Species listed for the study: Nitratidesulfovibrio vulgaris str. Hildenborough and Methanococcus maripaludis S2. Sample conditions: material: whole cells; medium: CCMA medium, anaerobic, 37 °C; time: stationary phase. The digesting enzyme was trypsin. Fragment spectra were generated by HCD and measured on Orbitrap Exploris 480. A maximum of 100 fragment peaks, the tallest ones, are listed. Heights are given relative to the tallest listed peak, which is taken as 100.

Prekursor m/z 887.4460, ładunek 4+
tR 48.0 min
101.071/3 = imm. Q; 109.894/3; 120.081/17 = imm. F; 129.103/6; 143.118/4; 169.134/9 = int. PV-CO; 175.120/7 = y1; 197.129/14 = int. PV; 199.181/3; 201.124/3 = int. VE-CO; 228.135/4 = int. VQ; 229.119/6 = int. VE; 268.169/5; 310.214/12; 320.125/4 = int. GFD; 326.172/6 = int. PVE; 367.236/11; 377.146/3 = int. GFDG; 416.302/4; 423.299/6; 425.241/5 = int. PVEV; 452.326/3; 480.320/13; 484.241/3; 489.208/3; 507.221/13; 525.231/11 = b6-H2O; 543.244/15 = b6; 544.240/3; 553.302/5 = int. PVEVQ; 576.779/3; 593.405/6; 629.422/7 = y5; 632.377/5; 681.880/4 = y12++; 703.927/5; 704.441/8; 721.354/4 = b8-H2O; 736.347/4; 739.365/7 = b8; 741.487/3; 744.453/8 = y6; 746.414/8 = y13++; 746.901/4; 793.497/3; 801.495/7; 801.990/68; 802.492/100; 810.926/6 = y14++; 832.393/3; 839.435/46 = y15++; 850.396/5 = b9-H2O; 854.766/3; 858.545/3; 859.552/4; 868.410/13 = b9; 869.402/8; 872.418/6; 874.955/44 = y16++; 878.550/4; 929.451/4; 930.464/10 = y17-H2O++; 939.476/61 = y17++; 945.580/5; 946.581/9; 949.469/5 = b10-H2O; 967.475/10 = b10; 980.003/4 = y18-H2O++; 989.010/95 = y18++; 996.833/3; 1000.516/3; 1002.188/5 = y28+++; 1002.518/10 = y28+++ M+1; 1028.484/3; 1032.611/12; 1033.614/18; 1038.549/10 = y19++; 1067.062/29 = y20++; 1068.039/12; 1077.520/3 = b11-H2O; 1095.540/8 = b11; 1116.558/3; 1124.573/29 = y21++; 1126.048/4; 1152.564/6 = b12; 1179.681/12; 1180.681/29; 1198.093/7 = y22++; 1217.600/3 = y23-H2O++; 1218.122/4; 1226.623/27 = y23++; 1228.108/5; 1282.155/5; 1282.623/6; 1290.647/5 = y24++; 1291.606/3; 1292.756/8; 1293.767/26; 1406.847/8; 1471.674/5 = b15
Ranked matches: {"EAGPSTPVEVQGFDGVVEAGEEFVSVADDKVARR": "confident"}
PTMs: none
Calculated mass: 3545.7274 Da
Precursor mass error: +7.7 ppm
Matched intensity: 53%
Bond coverage: 19 of 33
Neutral mass: 3545.755 Da
Further peaks fit a co-eluting peptide: GIPVILFSSLITDKLR (2+, m/z 886.54): 268.169 = b3, 367.236 = b4, 416.302 = y3, 480.320 = b5, 593.405 = b6, 632.377 = y5, 858.545 = y7, 945.580 = y8, 1032.611 = y9, 1179.681 = y10, 1292.756 = y11